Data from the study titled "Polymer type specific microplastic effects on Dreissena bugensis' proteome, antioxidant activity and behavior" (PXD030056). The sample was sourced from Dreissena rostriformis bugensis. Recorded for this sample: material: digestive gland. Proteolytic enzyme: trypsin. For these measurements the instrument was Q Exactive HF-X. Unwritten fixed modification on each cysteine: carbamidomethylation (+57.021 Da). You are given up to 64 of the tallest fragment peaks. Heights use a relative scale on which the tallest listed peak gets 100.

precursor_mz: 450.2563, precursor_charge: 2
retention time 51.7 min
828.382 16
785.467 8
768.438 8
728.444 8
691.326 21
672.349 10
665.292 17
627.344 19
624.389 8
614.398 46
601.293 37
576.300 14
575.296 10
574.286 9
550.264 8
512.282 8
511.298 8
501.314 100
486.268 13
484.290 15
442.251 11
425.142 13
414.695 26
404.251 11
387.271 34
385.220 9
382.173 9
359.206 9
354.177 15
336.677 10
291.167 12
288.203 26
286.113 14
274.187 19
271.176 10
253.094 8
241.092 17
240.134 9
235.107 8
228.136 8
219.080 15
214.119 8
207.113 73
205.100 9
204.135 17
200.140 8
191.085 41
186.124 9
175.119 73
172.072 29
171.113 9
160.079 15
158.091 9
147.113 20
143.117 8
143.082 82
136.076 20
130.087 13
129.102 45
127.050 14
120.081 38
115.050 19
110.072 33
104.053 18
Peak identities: b2 (115.050), y1-NH3 (158.091), b3 (172.072), y1 (175.119), y2-NH3 (271.176), b4 (286.113), y2 (288.203), b5-NH3 (382.173), y3 (387.271), y4-NH3 (484.290), y4 (501.314), y5 (614.398), y6 (728.444), y7-NH3 (768.438), y7 (785.467)
Top candidate: GGGNINVLR
Probability correct: 99%
Monoisotopic mass: 898.4985 Da
Error: -0.5 ppm
Neutral mass: 898.498 Da
Termini: one end was not made by the enzyme